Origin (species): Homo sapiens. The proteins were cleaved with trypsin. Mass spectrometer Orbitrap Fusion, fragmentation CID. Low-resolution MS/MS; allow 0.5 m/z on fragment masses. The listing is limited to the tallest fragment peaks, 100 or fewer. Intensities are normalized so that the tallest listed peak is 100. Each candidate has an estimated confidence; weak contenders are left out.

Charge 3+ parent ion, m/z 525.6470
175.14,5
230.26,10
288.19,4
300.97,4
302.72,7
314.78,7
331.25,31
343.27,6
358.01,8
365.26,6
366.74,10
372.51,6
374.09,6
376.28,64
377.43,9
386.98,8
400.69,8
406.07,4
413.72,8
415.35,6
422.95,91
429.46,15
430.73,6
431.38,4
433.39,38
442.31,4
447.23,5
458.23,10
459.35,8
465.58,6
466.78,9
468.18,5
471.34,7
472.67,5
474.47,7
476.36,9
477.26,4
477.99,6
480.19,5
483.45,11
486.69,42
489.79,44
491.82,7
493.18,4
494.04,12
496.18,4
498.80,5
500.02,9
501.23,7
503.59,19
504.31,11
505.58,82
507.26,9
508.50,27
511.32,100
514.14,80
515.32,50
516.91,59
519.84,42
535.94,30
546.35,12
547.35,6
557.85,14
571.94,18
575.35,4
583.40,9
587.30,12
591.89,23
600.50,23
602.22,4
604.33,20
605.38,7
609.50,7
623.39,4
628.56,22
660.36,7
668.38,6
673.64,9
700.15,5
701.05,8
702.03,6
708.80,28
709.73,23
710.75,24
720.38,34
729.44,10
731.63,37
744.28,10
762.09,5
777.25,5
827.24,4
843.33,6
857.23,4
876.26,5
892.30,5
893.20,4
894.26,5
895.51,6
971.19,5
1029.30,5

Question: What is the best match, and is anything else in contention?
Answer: [TMT6plex]-LRETDANLGK[TMT6plex]
Confidence: 0.99

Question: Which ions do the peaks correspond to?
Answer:
- 343.27: b1
- 376.28: y1
- 377.43: y1 isotope
- 422.95: b5++
- 433.39: y2
- 458.23: b6++
- 474.47: y7++
- 519.84: prec-H2O+++
- 546.35: y3
- 571.94: b8++
- 600.50: b9++ or a3
- 628.56: b3
- 729.44: b4
- 731.63: y5